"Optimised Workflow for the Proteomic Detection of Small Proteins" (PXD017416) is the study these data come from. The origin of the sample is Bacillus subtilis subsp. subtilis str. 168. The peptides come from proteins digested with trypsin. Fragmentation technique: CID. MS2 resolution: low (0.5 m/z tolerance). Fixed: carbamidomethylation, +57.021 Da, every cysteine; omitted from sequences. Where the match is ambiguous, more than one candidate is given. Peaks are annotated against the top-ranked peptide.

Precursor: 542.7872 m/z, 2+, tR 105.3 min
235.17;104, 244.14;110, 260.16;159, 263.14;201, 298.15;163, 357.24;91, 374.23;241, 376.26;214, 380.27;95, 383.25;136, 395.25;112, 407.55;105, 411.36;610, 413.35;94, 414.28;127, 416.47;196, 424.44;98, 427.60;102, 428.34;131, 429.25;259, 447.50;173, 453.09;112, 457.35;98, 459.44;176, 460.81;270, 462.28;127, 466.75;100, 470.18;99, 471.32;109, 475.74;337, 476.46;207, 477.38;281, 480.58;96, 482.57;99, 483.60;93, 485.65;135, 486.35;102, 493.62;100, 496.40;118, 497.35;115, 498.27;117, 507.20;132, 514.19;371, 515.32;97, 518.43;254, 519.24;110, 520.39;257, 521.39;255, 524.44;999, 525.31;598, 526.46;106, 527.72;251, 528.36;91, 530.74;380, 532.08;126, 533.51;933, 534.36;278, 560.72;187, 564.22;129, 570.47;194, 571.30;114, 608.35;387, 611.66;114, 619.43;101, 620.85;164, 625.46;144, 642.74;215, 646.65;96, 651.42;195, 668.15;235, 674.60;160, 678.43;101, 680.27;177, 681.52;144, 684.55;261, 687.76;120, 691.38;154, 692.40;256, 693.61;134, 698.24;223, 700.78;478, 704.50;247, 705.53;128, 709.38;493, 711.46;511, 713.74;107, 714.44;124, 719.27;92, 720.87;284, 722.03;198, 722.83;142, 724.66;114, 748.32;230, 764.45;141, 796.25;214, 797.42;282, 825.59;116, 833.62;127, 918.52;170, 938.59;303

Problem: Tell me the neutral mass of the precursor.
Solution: Using (m/z − 1.00728) × 2, the mass is 1083.560 Da.

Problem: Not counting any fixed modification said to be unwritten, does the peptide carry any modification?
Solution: The answer is no.

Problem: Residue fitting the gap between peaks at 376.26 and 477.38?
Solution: A gap of 101.12 fits threonine (T), residue mass 101.05.

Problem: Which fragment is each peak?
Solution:
mz,ion
260.16,y2+ +LQ
374.23,y3+ +N
521.39,y4+ +F
608.35,y5+ +S
709.38,y6+ +T
263.14,b2+ +VY
376.26,b3+ +I
477.38,b4+ +T
711.46,b6+ +SF
825.59,b7+ +N
938.59,b8+ +L
357.24,y3-NH3+
235.17,a2+
533.51,precursor-H2O++

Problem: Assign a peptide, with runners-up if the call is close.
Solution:
* VYITSFNLQ (confidence 0.99)

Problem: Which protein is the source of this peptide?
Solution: Flagellar protein FliL (fliL, P23452), residues 132 to 140.

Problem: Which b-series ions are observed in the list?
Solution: b2, b3, b4, b6, b7 and b8.

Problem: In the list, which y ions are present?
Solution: y2, y3, y4, y5 and y6.